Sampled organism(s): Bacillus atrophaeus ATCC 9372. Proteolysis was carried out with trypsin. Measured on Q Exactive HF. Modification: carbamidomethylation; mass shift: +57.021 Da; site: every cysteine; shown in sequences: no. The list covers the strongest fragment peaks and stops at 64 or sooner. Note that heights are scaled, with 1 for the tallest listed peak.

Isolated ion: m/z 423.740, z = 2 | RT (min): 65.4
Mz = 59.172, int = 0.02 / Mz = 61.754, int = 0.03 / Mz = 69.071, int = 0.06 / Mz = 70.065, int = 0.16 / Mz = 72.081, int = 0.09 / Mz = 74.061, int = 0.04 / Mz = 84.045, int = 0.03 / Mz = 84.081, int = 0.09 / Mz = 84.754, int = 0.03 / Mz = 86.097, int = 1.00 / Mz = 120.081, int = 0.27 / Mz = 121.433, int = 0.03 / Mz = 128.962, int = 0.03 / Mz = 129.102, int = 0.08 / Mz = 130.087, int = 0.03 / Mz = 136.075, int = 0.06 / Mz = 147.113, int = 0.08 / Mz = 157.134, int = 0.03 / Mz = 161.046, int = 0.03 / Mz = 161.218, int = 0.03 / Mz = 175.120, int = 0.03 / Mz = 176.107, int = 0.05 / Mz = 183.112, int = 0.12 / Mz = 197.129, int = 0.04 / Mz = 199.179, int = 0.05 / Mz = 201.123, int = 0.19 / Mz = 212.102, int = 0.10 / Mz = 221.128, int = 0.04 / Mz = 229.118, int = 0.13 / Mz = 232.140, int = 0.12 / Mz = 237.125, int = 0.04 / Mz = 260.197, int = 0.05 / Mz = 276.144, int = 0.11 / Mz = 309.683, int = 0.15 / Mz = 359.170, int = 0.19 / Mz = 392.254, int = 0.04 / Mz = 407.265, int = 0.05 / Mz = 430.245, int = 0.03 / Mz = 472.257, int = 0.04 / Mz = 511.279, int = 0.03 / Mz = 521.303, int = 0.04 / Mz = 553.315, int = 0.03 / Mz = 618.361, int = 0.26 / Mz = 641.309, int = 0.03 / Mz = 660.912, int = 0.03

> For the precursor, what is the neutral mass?
Take the m/z, subtract 1.00728, multiply what remains by 2, and you get 845.465 Da.

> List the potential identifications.
IDPNFIK
Confidence: 99%

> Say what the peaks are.
70.065 immonium P, 84.081 immonium K-NH3, 86.097 immonium L/I, 120.081 immonium F, 129.102 y1-H2O, 130.087 y1-NH3, 147.113 y1, 201.123 a2, 212.102 internal PN, 229.118 b2, 260.197 y2, 309.683 y5++, 359.170 internal PNF, 407.265 y3, 472.257 internal PNFI, 521.303 y4, 618.361 y5

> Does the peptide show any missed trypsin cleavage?
Zero missed sites.